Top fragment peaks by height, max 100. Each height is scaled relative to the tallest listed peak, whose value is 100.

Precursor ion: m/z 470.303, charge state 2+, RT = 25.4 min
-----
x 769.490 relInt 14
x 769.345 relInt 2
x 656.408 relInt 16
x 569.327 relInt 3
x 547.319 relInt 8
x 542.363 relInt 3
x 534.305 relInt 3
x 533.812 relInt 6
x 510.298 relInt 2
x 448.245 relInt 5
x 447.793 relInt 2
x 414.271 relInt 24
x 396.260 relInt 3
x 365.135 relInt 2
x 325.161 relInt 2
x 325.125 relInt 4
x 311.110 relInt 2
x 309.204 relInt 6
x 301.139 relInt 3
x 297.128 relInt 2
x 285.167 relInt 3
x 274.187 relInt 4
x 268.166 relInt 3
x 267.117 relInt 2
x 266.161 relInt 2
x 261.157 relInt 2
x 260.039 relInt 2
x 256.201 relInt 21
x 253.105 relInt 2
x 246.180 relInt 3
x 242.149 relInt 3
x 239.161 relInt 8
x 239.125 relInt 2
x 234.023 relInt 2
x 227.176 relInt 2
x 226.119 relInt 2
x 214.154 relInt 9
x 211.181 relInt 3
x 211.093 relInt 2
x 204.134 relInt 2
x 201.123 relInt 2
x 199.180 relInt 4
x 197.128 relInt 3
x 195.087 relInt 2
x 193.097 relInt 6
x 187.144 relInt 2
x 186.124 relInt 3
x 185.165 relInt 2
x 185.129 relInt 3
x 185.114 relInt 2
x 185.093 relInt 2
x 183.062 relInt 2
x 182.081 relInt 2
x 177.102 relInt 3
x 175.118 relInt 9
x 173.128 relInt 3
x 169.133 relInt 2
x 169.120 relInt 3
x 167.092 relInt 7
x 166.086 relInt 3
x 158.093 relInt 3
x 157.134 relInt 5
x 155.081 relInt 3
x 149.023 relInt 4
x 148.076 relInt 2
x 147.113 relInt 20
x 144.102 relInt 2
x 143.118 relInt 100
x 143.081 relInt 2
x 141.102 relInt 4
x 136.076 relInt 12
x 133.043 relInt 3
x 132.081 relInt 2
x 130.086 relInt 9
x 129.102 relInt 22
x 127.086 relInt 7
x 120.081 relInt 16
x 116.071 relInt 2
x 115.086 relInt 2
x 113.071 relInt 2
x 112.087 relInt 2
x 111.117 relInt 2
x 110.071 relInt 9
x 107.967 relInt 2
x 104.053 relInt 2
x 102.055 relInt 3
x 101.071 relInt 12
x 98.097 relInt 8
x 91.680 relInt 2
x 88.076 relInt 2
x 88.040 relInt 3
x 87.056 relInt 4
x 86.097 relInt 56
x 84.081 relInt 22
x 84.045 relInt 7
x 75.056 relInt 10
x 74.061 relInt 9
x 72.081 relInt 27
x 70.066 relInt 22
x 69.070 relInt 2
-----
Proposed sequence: [Carbamidomethyl]-ILNKPGLK
Confidence: fairly confident, 90%
Chemical formula: C43H78N12O11; Monoisotopic mass: 938.5913 Da; Matched intensity: 51%; Backbone bonds with an ion: 5 of 7; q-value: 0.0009; Observed mass: 938.591 Da
Ion assignments: 70.066 [imm P], 84.081 [imm K-NH3], 86.097 [imm L/I], 87.056 [imm N], 127.086 [internal PG-CO], 129.102 [y1-H2O], 130.086 [y1-NH3], 143.118 [a1], 147.113 [y1], 155.081 [internal PG], 256.201 [a2], 268.166 [internal PGL], 396.260 [y4-H2O], 414.271 [y4], 542.363 [y5], 656.408 [y6], 769.490 [y7]

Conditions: Sample conditions: genotype: wild type; material: lung. Enzyme: trypsin. The technique used to fragment the peptides was HCD.